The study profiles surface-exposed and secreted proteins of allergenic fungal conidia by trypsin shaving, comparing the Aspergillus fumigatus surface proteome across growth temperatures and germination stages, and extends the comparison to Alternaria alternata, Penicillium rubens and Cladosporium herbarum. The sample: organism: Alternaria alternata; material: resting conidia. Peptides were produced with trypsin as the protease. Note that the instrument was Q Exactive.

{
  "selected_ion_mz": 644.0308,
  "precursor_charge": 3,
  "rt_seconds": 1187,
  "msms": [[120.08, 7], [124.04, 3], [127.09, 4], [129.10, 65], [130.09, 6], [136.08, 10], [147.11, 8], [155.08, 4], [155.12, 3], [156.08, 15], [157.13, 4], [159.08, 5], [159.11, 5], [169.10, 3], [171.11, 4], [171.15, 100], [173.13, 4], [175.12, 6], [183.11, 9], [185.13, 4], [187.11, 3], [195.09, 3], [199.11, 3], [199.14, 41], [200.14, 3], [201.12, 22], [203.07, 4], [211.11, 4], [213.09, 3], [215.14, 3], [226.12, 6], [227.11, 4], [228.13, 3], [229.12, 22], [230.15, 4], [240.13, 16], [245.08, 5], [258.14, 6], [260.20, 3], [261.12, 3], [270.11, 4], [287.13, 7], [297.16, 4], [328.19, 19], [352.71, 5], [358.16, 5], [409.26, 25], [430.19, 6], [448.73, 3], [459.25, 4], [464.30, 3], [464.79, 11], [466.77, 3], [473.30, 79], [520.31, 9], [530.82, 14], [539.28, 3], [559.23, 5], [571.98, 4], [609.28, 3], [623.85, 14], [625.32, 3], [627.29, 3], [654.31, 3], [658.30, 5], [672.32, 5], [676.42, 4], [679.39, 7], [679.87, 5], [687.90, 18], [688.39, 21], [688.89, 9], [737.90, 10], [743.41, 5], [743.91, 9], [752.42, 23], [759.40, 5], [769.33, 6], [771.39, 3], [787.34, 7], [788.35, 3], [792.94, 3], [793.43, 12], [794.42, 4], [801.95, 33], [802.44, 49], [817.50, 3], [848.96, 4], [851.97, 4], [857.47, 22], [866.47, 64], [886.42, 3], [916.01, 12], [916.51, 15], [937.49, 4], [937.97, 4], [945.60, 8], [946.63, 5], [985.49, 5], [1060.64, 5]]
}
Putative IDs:
#1 VVEVEKADDIRRPYIK - high
PTMs: none
Theoretical neutral mass: 1929.0684 Da
Mass error: +1.1 ppm
Order taken from the database: A7-D8, I10-R12, P13-Y14
Peak annotations: 129.10 y1-H2O, 130.09 y1-NH3, 136.08 imm. Y, 147.11 y1, 171.15 a2, 199.14 b2, 201.12 int. VE-CO, 211.11 int. VE-H2O, 229.12 int. VE, 230.15 int. EK-CO, 240.13 int. EK-H2O, 258.14 int. EK, 260.20 y2, 261.12 int. PY, 328.19 b3, 358.16 int. EVE, 430.19 int. KADD, 464.79 y7-NH3²⁺, 473.30 y7²⁺, 520.31 y4, 530.82 y8²⁺, 623.85 y10²⁺, 679.39 y11-NH3²⁺, 687.90 y11²⁺, 743.41 y12-H2O²⁺, 743.91 y12-NH3²⁺, 752.42 y12²⁺, 792.94 y13-H2O²⁺, 801.95 y13²⁺, 857.47 y14-H2O²⁺, 866.47 y14²⁺, 916.01 y15²⁺, 916.51 y15²⁺ M+1, 945.60 y7, 985.49 b9